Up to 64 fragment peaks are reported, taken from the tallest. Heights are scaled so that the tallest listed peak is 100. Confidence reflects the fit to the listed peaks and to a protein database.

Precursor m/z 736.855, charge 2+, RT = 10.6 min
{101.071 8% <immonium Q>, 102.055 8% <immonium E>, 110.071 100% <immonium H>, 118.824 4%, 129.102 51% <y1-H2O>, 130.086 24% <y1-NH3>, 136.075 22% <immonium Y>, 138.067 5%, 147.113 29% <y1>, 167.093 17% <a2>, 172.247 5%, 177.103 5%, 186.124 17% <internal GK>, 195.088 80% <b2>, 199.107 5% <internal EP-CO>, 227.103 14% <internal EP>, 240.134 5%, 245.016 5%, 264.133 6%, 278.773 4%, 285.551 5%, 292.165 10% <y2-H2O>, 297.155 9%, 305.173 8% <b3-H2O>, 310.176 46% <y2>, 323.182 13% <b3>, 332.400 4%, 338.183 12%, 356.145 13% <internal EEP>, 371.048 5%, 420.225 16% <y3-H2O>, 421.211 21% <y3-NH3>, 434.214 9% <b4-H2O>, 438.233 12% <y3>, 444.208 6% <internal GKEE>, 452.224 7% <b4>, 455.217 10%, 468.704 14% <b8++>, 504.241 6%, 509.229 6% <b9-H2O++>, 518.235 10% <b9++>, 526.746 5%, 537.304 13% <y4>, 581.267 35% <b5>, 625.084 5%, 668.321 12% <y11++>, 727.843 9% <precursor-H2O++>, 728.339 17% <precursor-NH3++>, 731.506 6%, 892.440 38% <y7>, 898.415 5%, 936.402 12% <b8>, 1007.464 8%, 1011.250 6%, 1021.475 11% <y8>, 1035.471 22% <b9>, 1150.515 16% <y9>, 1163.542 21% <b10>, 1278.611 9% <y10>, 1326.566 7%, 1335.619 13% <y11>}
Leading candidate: HGKEEPEEVQYK
Est. probability: 0.99
Modifications: none
Molecular formula: C64H97N17O23
Backbone bonds with an ion: 9 of 11
Protein: Focadhesin (FOCAD, Q5VW36)
Position in protein: 918-929
Taxon: Homo sapiens
Order not fixed by the main ion series: P6-E8

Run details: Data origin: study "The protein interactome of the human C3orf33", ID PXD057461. Species: Homo sapiens. Conditions of this sample: strain: U2OS; material: cells; genotype: stable expression of 3xFlag-tagged C3orf33; treatment: anti-Flag affinity purification; medium: DMEM high glucose with 10% FBS; extract: anti-Flag bead eluate (3xFlag peptide competition). Protease used: trypsin. Mass spectrometer used: Q Exactive.